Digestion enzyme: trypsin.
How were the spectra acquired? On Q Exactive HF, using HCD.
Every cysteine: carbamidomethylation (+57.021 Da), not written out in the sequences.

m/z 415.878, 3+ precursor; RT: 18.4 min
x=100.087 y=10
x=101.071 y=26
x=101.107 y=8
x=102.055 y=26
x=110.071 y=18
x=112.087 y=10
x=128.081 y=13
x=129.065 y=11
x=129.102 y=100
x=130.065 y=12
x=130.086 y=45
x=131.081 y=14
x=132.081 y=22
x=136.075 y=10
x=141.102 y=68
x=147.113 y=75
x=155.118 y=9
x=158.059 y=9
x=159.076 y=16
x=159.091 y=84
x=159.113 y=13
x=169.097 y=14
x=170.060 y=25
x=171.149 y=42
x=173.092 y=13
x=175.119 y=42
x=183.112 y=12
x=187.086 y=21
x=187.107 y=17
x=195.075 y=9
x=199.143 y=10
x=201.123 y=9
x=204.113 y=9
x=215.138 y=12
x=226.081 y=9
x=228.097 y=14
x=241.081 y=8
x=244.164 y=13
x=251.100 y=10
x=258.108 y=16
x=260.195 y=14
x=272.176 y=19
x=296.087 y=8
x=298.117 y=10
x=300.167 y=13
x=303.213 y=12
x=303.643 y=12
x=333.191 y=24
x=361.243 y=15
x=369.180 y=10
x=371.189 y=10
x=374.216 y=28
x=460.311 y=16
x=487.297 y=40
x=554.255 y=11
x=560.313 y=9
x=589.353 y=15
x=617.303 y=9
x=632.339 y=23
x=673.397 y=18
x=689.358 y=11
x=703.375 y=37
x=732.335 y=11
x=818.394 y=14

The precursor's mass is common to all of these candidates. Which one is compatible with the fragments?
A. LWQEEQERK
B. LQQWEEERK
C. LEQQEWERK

A

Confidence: 98%
Fragment assignments:
ion	m/z
immonium Q	101.071
immonium K	101.107
immonium E	102.055
immonium R-NH3	112.087
y1-H2O	129.102
y1-NH3	130.086
y1	147.113
immonium W	159.091
a2	272.176
b2	300.167
y2	303.213
y4	560.313
y5	689.358
y6	818.394